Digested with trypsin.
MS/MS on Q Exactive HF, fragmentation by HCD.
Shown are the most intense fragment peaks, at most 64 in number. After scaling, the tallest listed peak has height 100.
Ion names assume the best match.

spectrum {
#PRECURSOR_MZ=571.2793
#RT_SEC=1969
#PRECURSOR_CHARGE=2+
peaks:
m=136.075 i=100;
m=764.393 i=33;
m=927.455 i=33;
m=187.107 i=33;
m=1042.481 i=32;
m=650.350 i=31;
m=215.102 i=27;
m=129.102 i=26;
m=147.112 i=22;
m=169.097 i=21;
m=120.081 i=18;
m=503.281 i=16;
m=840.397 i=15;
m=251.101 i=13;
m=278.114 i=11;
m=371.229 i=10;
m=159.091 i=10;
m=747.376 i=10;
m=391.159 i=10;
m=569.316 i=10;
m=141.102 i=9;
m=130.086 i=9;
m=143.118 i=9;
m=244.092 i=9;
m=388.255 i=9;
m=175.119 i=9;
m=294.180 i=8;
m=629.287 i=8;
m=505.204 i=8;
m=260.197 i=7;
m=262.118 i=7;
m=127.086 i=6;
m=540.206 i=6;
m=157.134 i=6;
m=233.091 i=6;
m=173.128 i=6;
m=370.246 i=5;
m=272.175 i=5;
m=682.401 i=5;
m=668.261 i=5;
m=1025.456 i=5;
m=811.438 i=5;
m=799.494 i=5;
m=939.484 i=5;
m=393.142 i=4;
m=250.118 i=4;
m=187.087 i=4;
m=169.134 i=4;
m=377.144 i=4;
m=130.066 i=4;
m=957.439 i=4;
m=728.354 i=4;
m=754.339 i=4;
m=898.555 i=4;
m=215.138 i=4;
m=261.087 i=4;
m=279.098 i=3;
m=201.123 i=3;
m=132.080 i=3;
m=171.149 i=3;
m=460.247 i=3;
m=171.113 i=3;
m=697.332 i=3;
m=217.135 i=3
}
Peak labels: 120.081: F immonium; 129.102: y1-H2O; 130.086: y1-NH3; 136.075: Y immonium; 147.112: y1; 187.107: a2; 215.102: b2; 244.092: internal-DQ; 250.118: internal-YN-CO; 251.101: internal-DY-CO; 260.197: y2; 262.118: internal-NF; 278.114: internal-YN; 279.098: internal-DY; 370.246: y3-H2O; 371.229: y3-NH3; 377.144: internal-NFD; 388.255: y3; 391.159: internal-FDQ; 393.142: internal-DYN; 503.281: y4; 505.204: internal-NFDQ; 540.206: internal-DYNF; 650.350: y5; 764.393: y6; 927.455: y7; 1025.456: y8-NH3; 1042.481: y8
Likeliest peptide: VDYNFDQIK
ID confidence: near certain
Also possible: none
Molecular formula: C52H76N12O17
Theoretical neutral mass: 1140.5451 Da
Precursor mass error: -1.0 ppm
Backbone bonds with an ion: 8 of 8
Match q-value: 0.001
Neutral mass: 1140.544 Da
Order taken from the database: none